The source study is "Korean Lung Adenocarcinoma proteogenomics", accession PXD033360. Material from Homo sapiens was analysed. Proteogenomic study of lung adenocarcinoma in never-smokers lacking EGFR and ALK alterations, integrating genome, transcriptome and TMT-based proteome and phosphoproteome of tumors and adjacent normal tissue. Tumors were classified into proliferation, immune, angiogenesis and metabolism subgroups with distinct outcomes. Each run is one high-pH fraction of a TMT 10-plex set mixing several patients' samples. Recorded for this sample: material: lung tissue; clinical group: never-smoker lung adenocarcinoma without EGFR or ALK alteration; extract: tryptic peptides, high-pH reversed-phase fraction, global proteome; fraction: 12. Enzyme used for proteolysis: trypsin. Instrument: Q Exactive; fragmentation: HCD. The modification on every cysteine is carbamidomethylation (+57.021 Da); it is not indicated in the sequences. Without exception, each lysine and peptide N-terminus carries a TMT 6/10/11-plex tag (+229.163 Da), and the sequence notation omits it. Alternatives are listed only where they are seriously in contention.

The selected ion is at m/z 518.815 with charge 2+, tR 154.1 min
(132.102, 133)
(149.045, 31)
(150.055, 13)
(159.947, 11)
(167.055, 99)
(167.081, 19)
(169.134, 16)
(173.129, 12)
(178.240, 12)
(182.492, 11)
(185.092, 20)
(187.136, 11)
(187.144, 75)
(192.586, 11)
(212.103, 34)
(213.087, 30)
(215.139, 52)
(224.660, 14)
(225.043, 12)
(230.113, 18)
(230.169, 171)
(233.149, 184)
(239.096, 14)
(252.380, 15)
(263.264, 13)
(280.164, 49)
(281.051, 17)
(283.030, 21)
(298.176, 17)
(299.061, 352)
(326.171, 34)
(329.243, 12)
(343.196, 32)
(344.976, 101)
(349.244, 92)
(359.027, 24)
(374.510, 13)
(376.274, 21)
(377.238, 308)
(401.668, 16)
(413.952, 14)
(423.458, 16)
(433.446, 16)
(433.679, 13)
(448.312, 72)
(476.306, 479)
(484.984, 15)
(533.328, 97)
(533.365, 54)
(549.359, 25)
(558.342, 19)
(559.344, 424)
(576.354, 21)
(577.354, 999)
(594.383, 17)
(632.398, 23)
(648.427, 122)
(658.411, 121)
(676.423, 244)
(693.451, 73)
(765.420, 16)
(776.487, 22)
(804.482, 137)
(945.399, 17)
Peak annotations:
- 132.102: y1 +I
- 233.149: y2 +T
- 377.238: b1 +F
- 476.306: b2 +V
- 577.354: b3 +T
- 676.423: b4 +V
- 804.482: b5 +Q
- 215.139: y2-18
- 343.196: y3-18
- 559.344: b3-18
- 658.411: b4-18
- 349.244: a1
- 448.312: a2
- 549.359: a3
- 648.427: a4
- 776.487: a5
- 212.103: internal QT-18
- 230.113: internal QT
- 230.169: whole tag
Assignment: FVTVQTI - 99%
PTMs: only the fixed ones
Theoretical neutral mass: 1035.6167 Da
Bonds covered: 6 of 6
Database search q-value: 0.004
Protein match: Aspartate aminotransferase, mitochondrial (GOT2, P00505)
Taxon: Homo sapiens
Measured neutral mass: 1035.615 Da
Order not shown by the fragments: none